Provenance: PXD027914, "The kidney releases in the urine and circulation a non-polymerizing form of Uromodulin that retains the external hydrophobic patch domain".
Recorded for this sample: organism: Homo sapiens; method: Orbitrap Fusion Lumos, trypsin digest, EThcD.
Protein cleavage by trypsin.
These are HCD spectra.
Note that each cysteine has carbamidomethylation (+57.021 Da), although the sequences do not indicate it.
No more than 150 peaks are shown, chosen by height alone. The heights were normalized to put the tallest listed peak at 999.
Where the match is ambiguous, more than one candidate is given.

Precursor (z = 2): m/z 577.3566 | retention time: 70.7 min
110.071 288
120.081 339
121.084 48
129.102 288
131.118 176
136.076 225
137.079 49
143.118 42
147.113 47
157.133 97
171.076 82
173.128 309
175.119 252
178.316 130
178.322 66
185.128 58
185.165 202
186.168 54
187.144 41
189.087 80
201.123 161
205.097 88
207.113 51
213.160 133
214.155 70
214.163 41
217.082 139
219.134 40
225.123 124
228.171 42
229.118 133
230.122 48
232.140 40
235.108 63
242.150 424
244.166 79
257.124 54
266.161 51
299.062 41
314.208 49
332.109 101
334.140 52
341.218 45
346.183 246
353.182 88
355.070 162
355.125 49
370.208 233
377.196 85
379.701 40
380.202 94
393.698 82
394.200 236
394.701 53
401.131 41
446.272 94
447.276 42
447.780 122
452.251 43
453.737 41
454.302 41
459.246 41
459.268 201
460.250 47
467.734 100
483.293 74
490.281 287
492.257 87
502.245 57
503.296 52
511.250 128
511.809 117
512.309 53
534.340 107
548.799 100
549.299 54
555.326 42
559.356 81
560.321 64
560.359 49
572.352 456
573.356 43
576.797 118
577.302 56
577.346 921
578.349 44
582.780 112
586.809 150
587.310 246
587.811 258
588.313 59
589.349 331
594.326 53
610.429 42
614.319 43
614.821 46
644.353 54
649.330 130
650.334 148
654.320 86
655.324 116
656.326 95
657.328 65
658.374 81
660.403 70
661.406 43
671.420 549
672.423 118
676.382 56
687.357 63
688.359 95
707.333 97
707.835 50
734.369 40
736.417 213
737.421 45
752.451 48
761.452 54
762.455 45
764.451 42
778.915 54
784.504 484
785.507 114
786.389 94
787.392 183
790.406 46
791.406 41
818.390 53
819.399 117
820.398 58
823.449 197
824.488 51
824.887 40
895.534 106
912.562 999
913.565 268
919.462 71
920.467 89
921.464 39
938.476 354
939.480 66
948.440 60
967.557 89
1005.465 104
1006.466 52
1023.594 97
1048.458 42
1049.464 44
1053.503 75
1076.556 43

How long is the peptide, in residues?
The peptide has 10 residues.

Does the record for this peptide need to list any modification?
Negative.

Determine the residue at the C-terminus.
Arginine (R).

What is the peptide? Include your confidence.
LQQLVLIGNR
Confidence in the match: very high, 99%

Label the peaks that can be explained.
175.119 (y1), 214.155 (a2), 225.123 (b2-NH3), 242.150 (b2), 341.218 (QLV internal), 346.183 (y3), 353.182 (b3-NH3), 370.208 (b3), 454.302 (QLVL internal), 459.268 (y4), 483.293 (b4), 555.326 (y5-NH3), 572.352 (y5), 573.356 (y5 isotope), 671.420 (y6), 672.423 (y6 isotope), 784.504 (y7), 785.507 (y7 isotope), 895.534 (y8-NH3), 912.562 (y8), 913.565 (y8 isotope), 1023.594 (y9-NH3)

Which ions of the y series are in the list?
y1, y3, y4, y5, y6, y7 and y8.